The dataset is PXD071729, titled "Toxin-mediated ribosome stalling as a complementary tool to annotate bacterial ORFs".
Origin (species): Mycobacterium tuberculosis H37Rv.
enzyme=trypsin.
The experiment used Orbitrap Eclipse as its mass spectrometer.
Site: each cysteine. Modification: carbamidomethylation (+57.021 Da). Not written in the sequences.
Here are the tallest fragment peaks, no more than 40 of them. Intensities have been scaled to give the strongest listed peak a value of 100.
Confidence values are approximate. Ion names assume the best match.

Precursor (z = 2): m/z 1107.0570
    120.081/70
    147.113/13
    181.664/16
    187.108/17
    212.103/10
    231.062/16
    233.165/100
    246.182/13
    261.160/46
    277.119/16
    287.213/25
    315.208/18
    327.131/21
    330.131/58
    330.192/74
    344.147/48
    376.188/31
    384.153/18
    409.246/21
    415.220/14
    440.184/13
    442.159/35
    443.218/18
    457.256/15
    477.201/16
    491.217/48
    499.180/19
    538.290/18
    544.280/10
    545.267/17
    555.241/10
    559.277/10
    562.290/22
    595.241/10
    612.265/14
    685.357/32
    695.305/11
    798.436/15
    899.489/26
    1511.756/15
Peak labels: 233.165: a2, 120.081: imm F, 330.131: int. DDV, 491.217: b4, 344.147: int. LDD, 261.160: b2, 442.159: int. PNDD, 685.357: y5, 376.188: b3, 899.489: y7, 409.246: y3, 327.131: int. PND, 443.218: int. LDDV, 384.153: int. GPND, 538.290: y4, 231.062: int. DD, 277.119: int. FE, 798.436: y6, 147.113: y1, 440.184: int. FEY, 246.182: y2, 212.103: int. PN, 555.241: int. PNDDI
Assignment: FLDDVLGPNDDITLFEYVK
Posterior probability: 99%
PTMs: none | Elemental formula: C103H153N21O33 | Theoretical neutral mass: 2212.0940 Da | Mass error: +2.5 ppm | Intensity explained: 68% | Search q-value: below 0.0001 | Organism: Mycobacterium tuberculosis | Residues whose order the peaks leave open: F1-L2, V5-I12